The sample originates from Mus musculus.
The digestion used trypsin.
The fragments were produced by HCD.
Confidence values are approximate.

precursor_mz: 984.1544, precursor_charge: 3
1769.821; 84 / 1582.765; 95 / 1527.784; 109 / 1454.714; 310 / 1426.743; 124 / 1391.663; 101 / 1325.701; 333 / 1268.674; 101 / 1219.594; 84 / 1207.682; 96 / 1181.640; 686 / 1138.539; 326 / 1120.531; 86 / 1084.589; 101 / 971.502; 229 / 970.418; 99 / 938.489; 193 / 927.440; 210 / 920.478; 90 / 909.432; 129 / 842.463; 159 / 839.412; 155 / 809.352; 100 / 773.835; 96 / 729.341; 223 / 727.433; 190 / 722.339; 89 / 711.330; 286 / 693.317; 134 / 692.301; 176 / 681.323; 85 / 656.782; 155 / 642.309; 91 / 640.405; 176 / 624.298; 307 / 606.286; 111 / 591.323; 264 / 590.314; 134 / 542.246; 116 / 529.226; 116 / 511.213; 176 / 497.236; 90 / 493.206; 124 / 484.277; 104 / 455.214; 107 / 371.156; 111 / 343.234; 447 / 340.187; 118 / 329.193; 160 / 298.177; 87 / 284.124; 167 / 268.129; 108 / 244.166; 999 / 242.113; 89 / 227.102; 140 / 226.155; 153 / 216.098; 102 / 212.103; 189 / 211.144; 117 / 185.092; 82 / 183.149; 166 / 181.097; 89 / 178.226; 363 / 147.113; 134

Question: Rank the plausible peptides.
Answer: {"SGPEGTLSPTPNPSTTTGSPLEDSPTVVPK": 0.99}

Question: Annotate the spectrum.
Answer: 147.113 [y1]; 183.149 [int. PL-CO]; 185.092 [int. SP]; 211.144 [int. PL]; 212.103 [int. PN]; 226.155 [y2-H2O]; 227.102 [int. PE]; 242.113 [b3]; 244.166 [y2]; 284.124 [int. GPE]; 298.177 [int. LSP]; 340.187 [int. PLE]; 343.234 [y3]; 371.156 [b4]; 455.214 [int. PLED]; 497.236 [int. PNPST]; 511.213 [b6-H2O]; 529.226 [b6]; 542.246 [int. PLEDS]; 591.323 [y11^2+]; 624.298 [b7-H2O]; 640.405 [y6]; 642.309 [b7]; 711.330 [b8-H2O]; 727.433 [y7]; 729.341 [b8]; 842.463 [y8]; 909.432 [b10-H2O]; 927.440 [b10]; 971.502 [y9]; 1084.589 [y10]; 1120.531 [b12-H2O]; 1138.539 [b12]; 1181.640 [y11]; 1268.674 [y12]; 1325.701 [y13]; 1426.743 [y14]; 1527.784 [y15]; 1769.821 [b19]